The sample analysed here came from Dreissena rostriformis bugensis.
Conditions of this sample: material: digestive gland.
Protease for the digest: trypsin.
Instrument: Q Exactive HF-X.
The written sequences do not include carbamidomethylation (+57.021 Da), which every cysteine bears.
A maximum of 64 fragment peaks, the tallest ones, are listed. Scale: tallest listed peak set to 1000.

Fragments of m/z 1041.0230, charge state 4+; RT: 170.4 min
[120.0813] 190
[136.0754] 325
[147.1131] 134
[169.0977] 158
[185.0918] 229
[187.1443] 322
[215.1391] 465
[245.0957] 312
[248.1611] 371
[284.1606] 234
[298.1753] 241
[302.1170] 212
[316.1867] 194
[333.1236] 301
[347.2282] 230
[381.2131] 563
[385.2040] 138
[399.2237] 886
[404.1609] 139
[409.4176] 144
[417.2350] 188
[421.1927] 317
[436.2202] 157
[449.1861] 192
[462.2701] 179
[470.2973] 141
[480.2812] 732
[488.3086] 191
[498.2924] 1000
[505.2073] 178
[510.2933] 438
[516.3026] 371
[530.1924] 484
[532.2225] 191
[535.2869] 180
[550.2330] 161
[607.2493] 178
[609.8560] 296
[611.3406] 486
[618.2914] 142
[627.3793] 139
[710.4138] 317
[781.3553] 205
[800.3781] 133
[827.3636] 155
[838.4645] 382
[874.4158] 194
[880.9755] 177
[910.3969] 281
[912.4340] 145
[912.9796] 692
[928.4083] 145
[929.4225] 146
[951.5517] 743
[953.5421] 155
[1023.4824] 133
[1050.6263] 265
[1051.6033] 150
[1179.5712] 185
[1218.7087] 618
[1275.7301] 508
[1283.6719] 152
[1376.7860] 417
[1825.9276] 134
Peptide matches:
1. TLTTVPDM[Oxidation]GEPSLTLYTAMGQIPM[Oxidation]GFTGPAVLQVTYVTK	60%
2. TLTTVPDMGEPSLTLYTAM[Oxidation]GQIPM[Oxidation]GFTGPAVLQVTYVTK	30%
3. anything else	10%
Source protein: Uncharacterized protein (DPMN_097920, A0A9D4LBC7) | Residues: 99-137 | Neutral mass: 4160.063 Da
Explained peaks (top candidate): 120.08 (imm(F)), 136.08 (imm(Y)), 147.11 (y1), 169.10 (int. PA), 185.09 (int. PS), 187.14 (a2), 215.14 (b2), 245.10 (int. PM[Oxidation]), 248.16 (y2), 298.18 (b3-H2O), 302.12 (int. PM[Oxidation]G), 316.19 (b3), 347.23 (y3), 399.22 (b4-H2O), 417.24 (b4), 449.19 (int. PM[Oxidation]GF), 488.31 (a5), 498.29 (b5-H2O), 510.29 (y4), 516.30 (b5), 550.23 (int. PM[Oxidation]GFT), 609.86 (y11++), 611.34 (y5), 710.41 (y6), 838.46 (y7), 912.98 (y17++), 951.55 (y8), 1050.63 (y9), 1218.71 (y11), 1275.73 (y12), 1376.79 (y13)